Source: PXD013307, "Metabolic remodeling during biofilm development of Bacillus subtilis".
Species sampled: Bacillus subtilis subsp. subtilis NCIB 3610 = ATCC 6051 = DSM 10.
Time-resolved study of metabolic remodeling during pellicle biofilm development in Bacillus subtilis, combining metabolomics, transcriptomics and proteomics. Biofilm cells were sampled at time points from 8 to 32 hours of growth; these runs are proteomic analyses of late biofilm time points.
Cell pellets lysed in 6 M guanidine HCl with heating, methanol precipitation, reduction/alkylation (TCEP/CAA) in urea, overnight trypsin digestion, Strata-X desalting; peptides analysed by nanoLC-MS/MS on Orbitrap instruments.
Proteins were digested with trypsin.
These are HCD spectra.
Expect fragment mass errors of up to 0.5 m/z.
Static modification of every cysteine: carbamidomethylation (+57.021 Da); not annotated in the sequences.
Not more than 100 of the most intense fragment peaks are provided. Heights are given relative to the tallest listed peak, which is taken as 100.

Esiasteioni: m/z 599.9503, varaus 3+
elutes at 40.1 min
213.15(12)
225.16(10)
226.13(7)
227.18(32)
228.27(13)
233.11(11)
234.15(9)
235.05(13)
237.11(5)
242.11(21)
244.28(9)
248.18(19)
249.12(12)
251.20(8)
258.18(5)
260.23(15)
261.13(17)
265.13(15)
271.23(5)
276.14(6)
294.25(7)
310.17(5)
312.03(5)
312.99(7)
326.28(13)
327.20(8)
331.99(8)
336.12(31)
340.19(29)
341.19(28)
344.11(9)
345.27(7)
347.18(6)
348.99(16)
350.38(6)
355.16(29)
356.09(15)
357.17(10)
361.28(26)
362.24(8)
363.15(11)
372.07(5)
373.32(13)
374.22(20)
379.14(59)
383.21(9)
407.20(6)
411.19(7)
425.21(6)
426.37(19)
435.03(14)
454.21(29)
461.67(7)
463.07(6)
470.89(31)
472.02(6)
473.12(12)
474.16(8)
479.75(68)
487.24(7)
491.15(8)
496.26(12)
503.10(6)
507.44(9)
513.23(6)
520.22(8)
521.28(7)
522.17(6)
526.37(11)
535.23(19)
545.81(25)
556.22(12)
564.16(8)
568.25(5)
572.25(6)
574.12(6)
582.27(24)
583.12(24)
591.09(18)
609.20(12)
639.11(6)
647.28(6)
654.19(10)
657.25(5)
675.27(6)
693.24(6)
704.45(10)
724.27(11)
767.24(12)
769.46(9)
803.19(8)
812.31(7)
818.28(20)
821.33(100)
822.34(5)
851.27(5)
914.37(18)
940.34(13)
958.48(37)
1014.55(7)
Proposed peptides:
- YPEEDLHFLYQSEK, highly likely, 90%
Modifications: none
Calculated mass: 1796.8257 Da
Source protein: Uncharacterized metallophosphoesterase-like protein YydB (yydB, Q45600)
Organism: Bacillus subtilis
Precursor neutral mass: 1796.829 Da
Assigned peaks:
233.11 a2
258.18 y2-H2O
261.13 b2
276.14 y2
363.15 y3
372.07 b3-H2O
491.15 y4
526.37 y8 2+
654.19 y5 or b10 2+
767.24 y6
769.46 y12 2+
914.37 y7